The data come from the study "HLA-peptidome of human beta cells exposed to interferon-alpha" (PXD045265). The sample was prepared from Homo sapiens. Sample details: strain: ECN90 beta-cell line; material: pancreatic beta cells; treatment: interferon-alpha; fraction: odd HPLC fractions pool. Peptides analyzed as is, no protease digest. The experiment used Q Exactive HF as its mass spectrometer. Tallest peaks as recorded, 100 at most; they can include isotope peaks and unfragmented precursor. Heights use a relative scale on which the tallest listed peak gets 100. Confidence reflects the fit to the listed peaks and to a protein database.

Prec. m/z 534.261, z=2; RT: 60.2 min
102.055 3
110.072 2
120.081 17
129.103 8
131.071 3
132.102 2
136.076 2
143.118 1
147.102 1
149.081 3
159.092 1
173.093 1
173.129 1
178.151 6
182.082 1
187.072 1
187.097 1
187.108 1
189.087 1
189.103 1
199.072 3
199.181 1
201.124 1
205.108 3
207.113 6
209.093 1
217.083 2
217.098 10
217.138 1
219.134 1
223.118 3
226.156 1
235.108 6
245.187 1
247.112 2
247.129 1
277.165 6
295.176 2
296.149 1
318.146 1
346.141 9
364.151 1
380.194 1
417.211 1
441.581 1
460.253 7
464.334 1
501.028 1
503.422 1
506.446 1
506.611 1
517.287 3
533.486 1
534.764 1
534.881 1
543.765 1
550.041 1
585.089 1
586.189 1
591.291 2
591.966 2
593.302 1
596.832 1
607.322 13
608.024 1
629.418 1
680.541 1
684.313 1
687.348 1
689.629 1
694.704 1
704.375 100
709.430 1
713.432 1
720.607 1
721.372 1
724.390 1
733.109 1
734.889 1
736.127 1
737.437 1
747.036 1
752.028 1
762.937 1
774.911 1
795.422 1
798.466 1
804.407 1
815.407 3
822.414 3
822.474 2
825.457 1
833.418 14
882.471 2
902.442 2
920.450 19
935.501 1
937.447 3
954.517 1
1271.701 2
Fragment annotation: 132.102 -> y1; 247.129 -> y2; 460.253 -> y4; 607.322 -> y5; 704.375 -> y6; 833.418 -> y7; 417.211 -> y7 2+; 920.450 -> y8; 235.108 -> b2; 364.151 -> b3; 687.348 -> y6-NH3; 815.407 -> y7-H2O; 902.442 -> y8-H2O; 217.098 -> b2-H2O; 346.141 -> b3-H2O; 207.113 -> a2; 189.087 -> int. SE-CO; 199.072 -> int. SE-H2O; 217.083 -> int. SE; 102.055 -> imm E; 120.081 -> imm F
Rank 1: FSEPFGRDL
Probability correct: 99%
Mods: none
Formula: C49H70N12O15
Theoretical neutral mass: 1066.5084 Da
Explained intensity: 67%
Source protein: Myeloid leukemia factor 1 (MLF1, P58340)
Position in protein: 33-41
Order not fixed by the main ion series: G6-R7